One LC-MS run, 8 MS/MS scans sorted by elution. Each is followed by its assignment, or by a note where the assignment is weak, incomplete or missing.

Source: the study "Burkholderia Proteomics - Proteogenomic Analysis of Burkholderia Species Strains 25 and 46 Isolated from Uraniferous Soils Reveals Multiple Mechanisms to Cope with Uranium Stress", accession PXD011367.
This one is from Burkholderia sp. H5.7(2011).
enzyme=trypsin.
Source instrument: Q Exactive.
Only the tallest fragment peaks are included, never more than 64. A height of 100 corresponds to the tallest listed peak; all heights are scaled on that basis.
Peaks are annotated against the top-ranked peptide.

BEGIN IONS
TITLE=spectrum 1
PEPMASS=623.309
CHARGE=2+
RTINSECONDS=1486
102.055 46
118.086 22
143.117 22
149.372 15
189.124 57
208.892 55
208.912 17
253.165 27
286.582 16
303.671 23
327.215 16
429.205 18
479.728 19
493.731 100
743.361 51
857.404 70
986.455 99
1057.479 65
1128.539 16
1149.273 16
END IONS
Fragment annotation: 118.086: y1 +V, 189.124: y2 +A, 327.215: b2 +[Carbamidomethyl]-IR, 743.361: b6, 857.404: b7 +N, 429.205: b7²⁺, 986.455: b8 +E, 493.731: b8²⁺, 1057.479: b9 +A, 1128.539: b10 +A, 143.117: a1, 102.055: imm E
Match: [Carbamidomethyl]-IRTGEENEAAV (very low, 35%); IRTGEE[Carbamidomethyl]NEAAV (very low, 15%); IRTGE[Carbamidomethyl]ENEAAV (very low, 15%)

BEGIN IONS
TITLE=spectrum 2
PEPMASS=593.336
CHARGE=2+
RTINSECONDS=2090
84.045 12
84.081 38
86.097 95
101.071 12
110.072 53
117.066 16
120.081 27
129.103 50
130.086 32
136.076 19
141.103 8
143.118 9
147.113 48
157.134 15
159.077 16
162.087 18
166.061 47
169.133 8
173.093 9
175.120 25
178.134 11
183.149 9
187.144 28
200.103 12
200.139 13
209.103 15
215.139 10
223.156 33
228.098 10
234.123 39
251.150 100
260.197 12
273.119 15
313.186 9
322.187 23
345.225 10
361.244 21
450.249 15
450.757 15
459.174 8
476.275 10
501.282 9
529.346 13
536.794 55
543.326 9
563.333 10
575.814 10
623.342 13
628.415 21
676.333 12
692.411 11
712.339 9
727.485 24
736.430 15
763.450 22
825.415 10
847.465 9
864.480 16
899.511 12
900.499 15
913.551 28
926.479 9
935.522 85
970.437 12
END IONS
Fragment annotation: no ion series assigned
Match: unknown

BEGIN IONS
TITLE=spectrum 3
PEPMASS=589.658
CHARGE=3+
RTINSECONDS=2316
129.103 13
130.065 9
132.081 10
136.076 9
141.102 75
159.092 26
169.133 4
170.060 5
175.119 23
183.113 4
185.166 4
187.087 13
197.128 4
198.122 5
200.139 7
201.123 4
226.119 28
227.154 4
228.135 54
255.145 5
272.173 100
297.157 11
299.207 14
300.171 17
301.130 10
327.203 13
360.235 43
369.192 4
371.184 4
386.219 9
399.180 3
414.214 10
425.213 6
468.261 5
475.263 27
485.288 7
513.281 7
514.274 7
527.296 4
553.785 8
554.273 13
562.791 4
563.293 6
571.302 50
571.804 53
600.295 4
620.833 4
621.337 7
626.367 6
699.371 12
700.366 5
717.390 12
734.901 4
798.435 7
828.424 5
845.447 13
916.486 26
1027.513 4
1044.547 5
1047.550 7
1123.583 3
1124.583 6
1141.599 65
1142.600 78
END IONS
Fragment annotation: 175.119: y1 +R, 360.235: y3 +GK, 475.263: y4 +D, 717.390: y6 +E[Methyl]V, 845.447: y7 +Q, 916.486: y8 +A, 1044.547: y9 +Q, 1141.599: y10 +P, 571.302: y10²⁺, 620.833: y11²⁺ +V, 300.171: b2 +IW, 414.214: b4 +GG, 527.296: b5 +L, 626.367: b6 +V, 700.366: y6-NH3, 828.424: y7-NH3, 1027.513: y9-NH3, 1123.583: y10-H2O, 562.791: y10-NH3²⁺, 272.173: a2, 386.219: a4, 169.133: internal VP-CO, 197.128: internal VP, 198.122: internal PQ-CO, 226.119: internal PQ, 228.135: internal GGL, 297.157: internal PQA, 301.130: internal WGG, 327.203: internal GGLV, 425.213: internal PQAQ, 159.092: imm W, 571.804: y10²⁺ iso1, 1142.600: y10 iso1
Match: IWGGLVPQAQE[Methyl]VDGKR (high, 85%)

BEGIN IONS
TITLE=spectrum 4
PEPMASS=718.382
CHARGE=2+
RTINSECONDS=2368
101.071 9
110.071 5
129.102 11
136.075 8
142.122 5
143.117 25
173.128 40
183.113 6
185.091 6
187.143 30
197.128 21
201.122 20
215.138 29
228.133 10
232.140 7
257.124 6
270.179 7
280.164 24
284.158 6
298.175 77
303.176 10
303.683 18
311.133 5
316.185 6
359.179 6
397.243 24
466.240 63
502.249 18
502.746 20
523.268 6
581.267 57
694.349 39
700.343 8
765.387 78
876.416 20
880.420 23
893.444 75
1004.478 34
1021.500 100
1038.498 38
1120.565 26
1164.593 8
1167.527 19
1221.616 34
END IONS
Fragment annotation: no ion series assigned
Match: unassigned

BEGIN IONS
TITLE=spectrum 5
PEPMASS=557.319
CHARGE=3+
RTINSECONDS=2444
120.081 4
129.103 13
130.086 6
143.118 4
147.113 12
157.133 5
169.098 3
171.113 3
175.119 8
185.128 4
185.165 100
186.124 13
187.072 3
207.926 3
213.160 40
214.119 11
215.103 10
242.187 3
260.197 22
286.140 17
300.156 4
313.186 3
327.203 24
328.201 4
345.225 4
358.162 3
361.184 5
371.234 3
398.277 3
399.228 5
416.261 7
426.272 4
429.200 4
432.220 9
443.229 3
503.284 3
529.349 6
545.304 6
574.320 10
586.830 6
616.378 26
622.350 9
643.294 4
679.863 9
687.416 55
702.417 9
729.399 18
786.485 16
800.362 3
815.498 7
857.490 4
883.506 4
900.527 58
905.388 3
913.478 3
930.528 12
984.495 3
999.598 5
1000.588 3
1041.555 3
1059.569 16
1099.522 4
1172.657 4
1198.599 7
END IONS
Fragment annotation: 147.113: y1 +K, 260.197: y2 +I, 503.284: y4 +QD, 574.320: y5 +A, 702.417: y6 +K, 930.528: y8 +D[Methyl]V, 1059.569: y9 +E, 1172.657: y10 +L, 586.830: y10²⁺, 622.350: y11²⁺ +A, 679.863: y12²⁺ +D, 729.399: y13²⁺ +V, 213.160: b2 +VI, 129.103: y1-H2O, 130.086: y1-NH3, 242.187: y2-H2O, 1041.555: y9-H2O, 185.165: a2, 157.133: internal AL-CO, 185.128: internal AL, 187.072: internal DA, 215.103: internal VD, 286.140: internal VDA, 300.156: internal DAL, 328.201: internal KAQ, 358.162: internal ED[Methyl]V, 429.200: internal DALE, 443.229: internal KAQD
Match: VIVDALED[Methyl]VKAQDIK (moderate, 70%); VIVDALEDVK[Methyl]AQDIK (very low, 10%)

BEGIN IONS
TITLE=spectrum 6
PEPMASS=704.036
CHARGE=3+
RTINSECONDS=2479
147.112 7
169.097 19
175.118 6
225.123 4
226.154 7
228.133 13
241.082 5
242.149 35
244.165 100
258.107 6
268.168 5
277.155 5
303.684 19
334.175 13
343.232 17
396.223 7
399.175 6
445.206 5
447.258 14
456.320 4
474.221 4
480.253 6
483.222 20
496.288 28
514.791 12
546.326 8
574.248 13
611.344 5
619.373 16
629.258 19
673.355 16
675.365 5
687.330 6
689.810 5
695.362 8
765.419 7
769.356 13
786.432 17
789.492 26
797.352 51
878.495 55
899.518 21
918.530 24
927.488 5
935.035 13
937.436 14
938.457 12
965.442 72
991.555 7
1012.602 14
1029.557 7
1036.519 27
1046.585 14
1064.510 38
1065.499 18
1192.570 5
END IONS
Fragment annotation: no ion series assigned
Match: no confident match

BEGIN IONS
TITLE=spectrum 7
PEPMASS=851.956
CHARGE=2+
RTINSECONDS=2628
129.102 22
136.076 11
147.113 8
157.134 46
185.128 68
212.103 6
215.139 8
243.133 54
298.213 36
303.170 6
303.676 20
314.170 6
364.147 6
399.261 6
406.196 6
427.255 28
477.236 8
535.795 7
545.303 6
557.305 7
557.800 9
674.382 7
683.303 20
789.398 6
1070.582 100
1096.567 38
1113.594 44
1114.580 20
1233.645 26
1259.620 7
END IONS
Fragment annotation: 147.113: y1 +K, 674.382: y5, 789.398: y6 +D, 1113.594: y9 +PNI, 557.305: y9²⁺, 185.128: b2 +AI, 298.213: b3 +L, 427.255: b4 +E, 129.102: y1-H2O, 1096.567: y9-NH3, 1259.620: y10-NH3, 157.134: a2, 399.261: a4, 212.103: internal PN, 215.139: internal LE-CO, 243.133: internal LE, 406.196: internal LEY, 683.303: internal PNIDQD, 136.076: imm Y
Match: AILEYPNIDQDLK[Carbamyl]K (high, 90%)

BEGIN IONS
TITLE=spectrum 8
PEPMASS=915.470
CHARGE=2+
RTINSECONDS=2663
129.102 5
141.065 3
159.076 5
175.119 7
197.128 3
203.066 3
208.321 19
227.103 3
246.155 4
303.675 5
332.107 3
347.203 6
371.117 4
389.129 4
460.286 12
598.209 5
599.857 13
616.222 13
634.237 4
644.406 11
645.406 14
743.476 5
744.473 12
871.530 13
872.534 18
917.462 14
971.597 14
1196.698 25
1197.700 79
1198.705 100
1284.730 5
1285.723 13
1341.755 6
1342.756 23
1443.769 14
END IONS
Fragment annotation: 175.119: y1 +R, 246.155: y2 +A, 347.203: y3 +T, 460.286: y4 +L, 644.406: y6 +AL, 743.476: y7 +V, 871.530: y8 +Q, 1196.698: y11 +PEV, 159.076: b2 +GT, 389.129: b4 +N[Deamidated]D, 634.237: b7 +TGS, 141.065: b2-H2O, 371.117: b4-H2O, 616.222: b7-H2O, 332.107: internal TN[Deamidated]D
Match: GTN[Deamidated]DTGSPEVQVALLTAR (high, 85%); GTNDTGSPEVQ[Deamidated]VALLTAR (very low, 10%)